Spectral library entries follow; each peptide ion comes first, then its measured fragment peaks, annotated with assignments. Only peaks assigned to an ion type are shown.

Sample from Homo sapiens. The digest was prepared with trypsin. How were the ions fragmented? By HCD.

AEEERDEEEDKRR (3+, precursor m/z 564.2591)
173.092[162] = a2, 175.119[189] = y1, 201.087[116] = b2, 221.647[76] = y3-17^2+, 230.161[1000] = y3^2+, 279.161[35] = y4-17^2+, 287.674[125] = y4^2+, 343.190[28] = y5-18^2+,
352.195[126] = y5^2+, 407.710[26] = y6-18^2+, 416.716[96] = y6^2+, 442.287[42] = y3-17, 454.550[124] = y10^3+, 459.313[38] = y3, 472.232[59] = y7-18^2+, 481.237[156] = y7^2+,
497.564[84] = y11^3+, 497.899[96] = y11^3+ 13C, 538.751[51] = y8^2+, 540.577[25] = y12^3+, 558.254[172] = p-18^3+, 558.585[286] = p-17^3+, 608.289[28] = y9-17^2+, 615.271[22] = b5,
672.809[70] = y10-17^2+, 686.356[23] = y5-17, 730.298[109] = b6, 736.840[30] = y11-18^2+, 737.331[144] = y11-17^2+, 745.841[26] = y11^2+, 758.826[65] = b12^2+, 801.853[66] = y12-17^2+,
810.359[21] = y12^2+, 831.347[27] = a7, 859.342[63] = b7, 960.386[37] = a8, 988.383[82] = b8, 1089.428[19] = a9, 1117.426[55] = b9, 1232.452[333] = b10
Posterior probability: 99%

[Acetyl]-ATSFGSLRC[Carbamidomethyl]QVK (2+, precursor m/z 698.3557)
101.071[136] = imm(Q), 120.081[312] = imm(F), 129.102[440] = y1-18, 130.086[231] = y1-17, 147.113[726] = y1, 187.107[621] = a2, 197.092[437] = b2-18, 215.103[380] = b2,
284.124[406] = b3-18, 803.461[165] = y6, 890.488[283] = y7, 930.491[307] = y8-17, 947.499[866] = y8, 1094.571[655] = y9, 1150.551[328] = b10, 1164.593[223] = y10-17,
1181.606[1000] = y10, 1249.617[287] = b11, 1282.649[245] = y11
Posterior probability: 99%

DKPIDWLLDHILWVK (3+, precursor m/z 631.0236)
110.072[65] = imm(H), 129.103[1000] = y1-18, 130.087[114] = y1-17, 147.113[186] = y1, 159.092[178] = imm(W), 183.150[305] = int(PI-28), 211.144[89] = int(PI), 226.119[604] = b2-18,
227.102[45] = b2-17, 244.130[148] = b2, 246.182[149] = y2, 300.171[60] = int(WL), 302.114[82] = int(DW), 326.172[323] = int(PID), 366.178[59] = int(LDH), 398.248[57] = y6^2+,
415.197[70] = int(IDW), 432.261[163] = y3, 479.263[62] = int(LLDH), 512.248[130] = int(PIDW), 545.346[159] = y4, 549.981[107] = y13^3+, 550.316[157] = int(HILW), 625.341[120] = p-17^3+,
658.430[91] = y5, 661.885[72] = y10^2+, 665.343[41] = b11-17^2+, 719.399[153] = y11^2+, 755.372[43] = b6, 775.943[59] = y12^2+, 776.443[79] = y12^2+ 13C, 795.488[129] = y6,
824.467[454] = y13^2+, 824.968[625] = y13^2+ 13C, 910.515[151] = y7, 1023.601[211] = y8, 1136.683[113] = y9, 1322.759[54] = y10, 1323.767[59] = y10 13C, 1437.792[90] = y11,
1438.793[102] = y11 13C
Posterior probability: 99%

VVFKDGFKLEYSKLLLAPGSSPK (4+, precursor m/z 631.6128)
120.081[196] = imm(F), 129.103[434] = y1-18, 147.113[63] = y1, 171.149[540] = a2, 199.145[195] = b2, 199.180[66] = int(LL-28), 227.175[61] = int(LL), 244.165[226] = y2,
276.170[89] = int(FK), 286.654[304] = y6^2+, 329.145[61] = int(PGSS), 475.252[60] = y5, 554.292[50] = y6-18, 572.304[1000] = y6, 582.319[62] = b10^2+, 643.343[391] = y7,
745.424[61] = y14^2+, 756.426[328] = y8, 762.414[83] = b13-18^2+, 771.429[61] = b13^2+, 771.927[71] = b13^2+ 13C, 775.763[51] = y21^3+, 776.104[94] = y21^3+ 13C, 827.958[75] = b14^2+,
828.467[94] = b14^2+ 13C, 869.512[209] = y9
Posterior probability: 99%